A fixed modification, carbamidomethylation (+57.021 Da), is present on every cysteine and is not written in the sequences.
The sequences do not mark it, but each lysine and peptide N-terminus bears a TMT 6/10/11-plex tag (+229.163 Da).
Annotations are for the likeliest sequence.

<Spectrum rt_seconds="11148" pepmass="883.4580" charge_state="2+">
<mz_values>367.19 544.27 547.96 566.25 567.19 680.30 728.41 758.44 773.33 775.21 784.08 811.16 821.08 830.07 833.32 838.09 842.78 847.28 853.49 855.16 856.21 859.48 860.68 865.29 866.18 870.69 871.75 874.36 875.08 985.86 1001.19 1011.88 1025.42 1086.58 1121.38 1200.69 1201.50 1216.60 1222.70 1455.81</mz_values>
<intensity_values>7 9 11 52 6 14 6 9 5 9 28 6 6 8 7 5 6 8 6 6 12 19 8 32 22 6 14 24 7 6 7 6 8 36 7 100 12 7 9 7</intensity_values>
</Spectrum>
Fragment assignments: 566.25 [y5]; 680.30 [y6 +N]; 1222.70 [y11]; 544.27 [b3 +NSI]; 758.44 [b5 +TL]; 859.48 [b6 +T]; 1086.58 [b8 +NL]; 1200.69 [b9 +N]; 1455.81 [b12 +PGT]; 874.36 [parent-H2O 2+]; 567.19 [y5 M+1]; 1201.50 [b9 M+1]
Rank 1: NSITLTNLNPGTEY
Est. probability: 99%
Formula: C74[13C]4H125N18[15N]O27 | Error: -4.7 ppm | Share of listed intensity explained: 53% | Bonds covered: 6 of 13 | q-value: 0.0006 | Species: Rattus norvegicus | Neutral mass: 1764.901 Da | Order not fixed by the main ion series: N1-I3, T4-L5, N7-L8, P10-T12, E13-Y14

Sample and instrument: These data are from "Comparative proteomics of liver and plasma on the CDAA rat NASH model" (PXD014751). Sample source (organism): Rattus norvegicus. The sample: strain: Han Wistar (RjHan:WI); time: 12 weeks on diet; diet: CDAA and CSAA animals mixed in one TMT plex. The peptides come from proteins digested with trypsin. Acquired on Orbitrap Fusion Lumos with CID. Expect fragment mass errors of up to 0.5 m/z.